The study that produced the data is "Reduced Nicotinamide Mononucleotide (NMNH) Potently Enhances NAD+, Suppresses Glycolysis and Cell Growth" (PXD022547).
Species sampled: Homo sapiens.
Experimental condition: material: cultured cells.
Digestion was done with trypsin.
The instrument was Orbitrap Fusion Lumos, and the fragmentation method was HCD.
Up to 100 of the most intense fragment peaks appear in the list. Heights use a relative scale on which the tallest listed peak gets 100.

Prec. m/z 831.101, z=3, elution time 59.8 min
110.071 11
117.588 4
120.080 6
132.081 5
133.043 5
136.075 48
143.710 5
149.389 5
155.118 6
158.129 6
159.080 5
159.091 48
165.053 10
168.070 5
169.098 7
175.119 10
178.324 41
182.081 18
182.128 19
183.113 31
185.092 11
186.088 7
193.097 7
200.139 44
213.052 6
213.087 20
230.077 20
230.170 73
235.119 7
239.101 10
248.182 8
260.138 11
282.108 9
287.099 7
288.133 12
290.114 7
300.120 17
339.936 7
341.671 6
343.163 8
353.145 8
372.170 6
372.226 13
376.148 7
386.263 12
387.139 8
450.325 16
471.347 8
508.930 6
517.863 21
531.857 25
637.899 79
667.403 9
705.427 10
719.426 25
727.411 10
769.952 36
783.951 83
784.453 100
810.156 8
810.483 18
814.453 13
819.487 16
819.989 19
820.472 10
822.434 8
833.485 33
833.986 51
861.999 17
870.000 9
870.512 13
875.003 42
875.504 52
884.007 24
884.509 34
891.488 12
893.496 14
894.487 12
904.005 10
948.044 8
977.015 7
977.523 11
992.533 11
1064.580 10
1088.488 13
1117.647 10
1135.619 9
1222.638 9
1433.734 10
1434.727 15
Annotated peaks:
ion	m/z
immonium Y	136.075
immonium W	159.091
y1	182.081
whole tag	230.170
y2	239.101
internal NDG	287.099
internal YPD	376.148
b4^2	450.325
b2	471.347
b5^2	531.857
b7^2	637.899
b8^2	719.426
b9^2	783.951
b9^2+i	784.453
b10^2	833.485
b10^2+i	833.986
b11-H2O^2	875.003
b11-NH3^2	875.504
b11^2	884.007
b11^2+i	884.509
Interpretation: IK[TMT6plex]AK[TMT6plex]YPDYEVTWANDGY
Confidence: 99%
Alternatives: none
Matched intensity: 49%
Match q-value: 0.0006
From protein: 14 kDa phosphohistidine phosphatase (PHPT1, Q9NRX4)